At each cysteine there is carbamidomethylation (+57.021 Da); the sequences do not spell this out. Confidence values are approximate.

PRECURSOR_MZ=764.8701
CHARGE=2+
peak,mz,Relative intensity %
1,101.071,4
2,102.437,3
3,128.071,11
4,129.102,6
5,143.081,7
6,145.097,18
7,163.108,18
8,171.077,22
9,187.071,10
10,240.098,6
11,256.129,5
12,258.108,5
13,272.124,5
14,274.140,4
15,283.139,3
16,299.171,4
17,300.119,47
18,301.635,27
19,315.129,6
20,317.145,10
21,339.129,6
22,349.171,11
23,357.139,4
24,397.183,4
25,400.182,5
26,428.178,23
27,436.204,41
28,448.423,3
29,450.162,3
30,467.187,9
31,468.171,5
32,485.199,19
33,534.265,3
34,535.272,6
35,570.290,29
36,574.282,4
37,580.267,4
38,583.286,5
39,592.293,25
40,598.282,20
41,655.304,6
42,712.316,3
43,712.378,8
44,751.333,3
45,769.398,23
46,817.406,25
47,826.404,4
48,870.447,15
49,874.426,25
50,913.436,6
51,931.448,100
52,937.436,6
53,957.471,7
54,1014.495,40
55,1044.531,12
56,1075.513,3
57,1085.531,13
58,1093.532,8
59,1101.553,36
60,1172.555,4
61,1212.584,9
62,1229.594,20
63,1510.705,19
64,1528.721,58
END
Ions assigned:
187.071  b2
534.265  y13-H2O++
712.378  y8
769.398  y9
870.447  y10
957.471  y11
1014.495  y12
1085.531  y13
1172.555  y14
1212.584  y15-NH3
1229.594  y15
Best candidate: GEIGSAGSTGPSGAAGPR
Posterior probability: 99%
PTMs: none
Calculated monoisotopic mass: 1527.7277 Da
Precursor error: -1.4 ppm
Matched intensity: 17%
Cleavages seen: 9 of 17
Neutral mass: 1527.726 Da
Residues the ladder does not order: G1-E2, P11-R18

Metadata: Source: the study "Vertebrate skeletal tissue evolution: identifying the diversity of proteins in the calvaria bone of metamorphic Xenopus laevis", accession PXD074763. The sample comes from Xenopus laevis. Recorded for this sample: material: calvaria bone (frontoparietal); time: stage NF60 (metamorphic tadpole). The digestion used trypsin. Measurements were performed with Q Exactive HF-X as the instrument. These are deconvoluted peaks, so an ion of higher charge, the precursor included, can appear at its 1+ m/z.